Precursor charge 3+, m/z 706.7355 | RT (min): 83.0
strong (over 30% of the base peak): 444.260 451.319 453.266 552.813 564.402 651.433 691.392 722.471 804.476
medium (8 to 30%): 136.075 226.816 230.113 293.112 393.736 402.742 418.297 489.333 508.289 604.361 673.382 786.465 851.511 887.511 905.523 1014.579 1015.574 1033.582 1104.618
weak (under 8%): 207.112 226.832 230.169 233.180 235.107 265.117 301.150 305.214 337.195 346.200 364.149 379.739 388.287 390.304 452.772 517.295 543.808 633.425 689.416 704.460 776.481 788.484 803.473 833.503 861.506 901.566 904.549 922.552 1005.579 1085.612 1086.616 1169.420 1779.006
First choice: [+304.2071]-LADSLTQAYEASIK[+304.2071], probability 60% / [+304.2071]-IADSLTQAYEASIK[+304.2071], probability 35%
Measured neutral mass: 2117.185 Da
Peaks accounted for, assuming the first: Y immonium 136.075, internal AY-CO 207.112, internal TQ 230.113, internal AY 235.107, internal YE-CO 265.117, internal YE 293.112, internal TQA 301.150, tag ion 305.214, internal AYE 364.149, a(1)+ 390.304, b(1)+ 418.297, y(1)+ 451.319, b(2)+ 489.333, y(2)+ 564.402, b(3)+ 604.361, y(3)-H2O+ 633.425, y(3)+ 651.433, b(4)-H2O+ 673.382, b(4)+ 691.392, y(4)-H2O+ 704.460, y(4)+ 722.471, a(5)+ 776.481, b(5)-H2O+ 786.465, b(5)+ 804.476, y(5)-H2O+ 833.503, y(5)+ 851.511, b(6)-H2O+ 887.511, b(6)+ 905.523, y(6)+ 1014.579, b(7)-H2O+ 1015.574, b(7)+ 1033.582, y(7)+ 1085.612, b(8)-H2O+ 1086.616, b(8)+ 1104.618

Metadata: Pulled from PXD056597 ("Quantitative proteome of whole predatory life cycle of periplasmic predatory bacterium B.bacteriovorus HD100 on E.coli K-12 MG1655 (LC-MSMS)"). The analysed material came from Bdellovibrio bacteriovorus HD100. Recorded for this sample: strain: HD100 and K-12 MG1655; material: cell pellet; genotype: wild type; medium: Ca/HEPES buffer. Protease: trypsin. Measurements were performed with Orbitrap Fusion Lumos as the instrument.